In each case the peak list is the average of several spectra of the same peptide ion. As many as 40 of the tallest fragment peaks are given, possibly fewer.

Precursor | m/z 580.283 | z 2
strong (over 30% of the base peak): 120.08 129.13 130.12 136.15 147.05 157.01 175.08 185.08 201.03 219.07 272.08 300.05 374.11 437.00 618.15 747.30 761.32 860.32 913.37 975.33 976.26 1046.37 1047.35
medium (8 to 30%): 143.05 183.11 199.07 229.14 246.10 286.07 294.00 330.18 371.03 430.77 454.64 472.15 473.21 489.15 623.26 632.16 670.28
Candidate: IADLEEDAQR (confidence 99%)
Formula: C47H78N14O20
Theoretical neutral mass: 1158.5517 Da
Backbone bonds with an ion: 8 of 9
Fragment matches: a2 157.01, y1 175.08, b2 185.08, a3 272.08, y2-NH3 286.07, b3 300.05, y3 374.11, y7²⁺ 430.77, y4-NH3 472.15, y4 489.15, y5 618.15, y6 747.30, y7 860.32, y8 975.33, y8 13C 976.26, y9 1046.37, y9 13C 1047.35

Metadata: Sample source (organism): Zea mays. Fragmentation = HCD. Fragment tolerance: 0.5 m/z.